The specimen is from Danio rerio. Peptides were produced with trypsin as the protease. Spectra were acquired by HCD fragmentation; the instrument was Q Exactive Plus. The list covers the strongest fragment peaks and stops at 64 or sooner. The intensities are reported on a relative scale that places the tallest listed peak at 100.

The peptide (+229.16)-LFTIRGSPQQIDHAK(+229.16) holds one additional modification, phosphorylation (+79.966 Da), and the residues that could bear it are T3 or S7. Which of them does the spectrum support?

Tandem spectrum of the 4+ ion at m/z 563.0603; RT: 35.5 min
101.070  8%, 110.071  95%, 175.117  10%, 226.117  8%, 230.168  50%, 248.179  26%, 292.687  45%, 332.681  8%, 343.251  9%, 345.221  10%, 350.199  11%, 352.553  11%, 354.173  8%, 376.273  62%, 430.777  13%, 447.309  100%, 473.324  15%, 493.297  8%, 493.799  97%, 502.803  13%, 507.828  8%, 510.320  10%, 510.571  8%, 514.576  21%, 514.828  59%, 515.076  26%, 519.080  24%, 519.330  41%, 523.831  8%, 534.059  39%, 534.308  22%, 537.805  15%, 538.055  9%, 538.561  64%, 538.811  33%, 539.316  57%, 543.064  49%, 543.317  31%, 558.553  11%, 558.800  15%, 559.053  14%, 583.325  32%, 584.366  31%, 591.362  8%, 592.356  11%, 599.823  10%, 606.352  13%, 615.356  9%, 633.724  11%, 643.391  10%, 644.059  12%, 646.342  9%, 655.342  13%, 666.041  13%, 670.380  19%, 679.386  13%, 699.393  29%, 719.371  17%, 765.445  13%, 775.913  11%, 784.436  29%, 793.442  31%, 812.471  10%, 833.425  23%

Evidence: b5(2+) at 430.777 and b3 at 591.362. Fits S7. Does not fit T3. Result: site S7, (+229.16)-LFTIRGS(+79.97)PQQIDHAK(+229.16).

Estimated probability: 99%
Peak identities: y1 = 376.273 | y2 = 447.309 | y3 = 584.366 | y3(2+) = 292.687 | y4 = 699.393 | y4(2+) = 350.199 | y5 = 812.471 | y8(2+) = 583.325 | b1 = 343.251 | b3 = 591.362 | b5(2+) = 430.777 | b9(2+) = 655.342 | b10(2+) = 719.371 | b11(2+) = 775.913 | b12(2+) = 833.425 | b7-H3PO4(2+) = 493.799 | b9-H3PO4(2+) = 606.352 | b9-H2O(2+) = 646.342 | b10-H3PO4(2+) = 670.380 | b12-H3PO4(2+) = 784.436 | p-H3PO4(4+) = 538.561 | p-H2O(4+) = 558.553 | p-NH3(4+) = 558.800 | internal PQ = 226.117 | internal PQQ = 354.173 | Imm-Q = 101.070 | Imm-H = 110.071 | tag ion = 230.168 | p-H3PO4(4+) iso1 = 538.811 | p-NH3(4+) iso1 = 559.053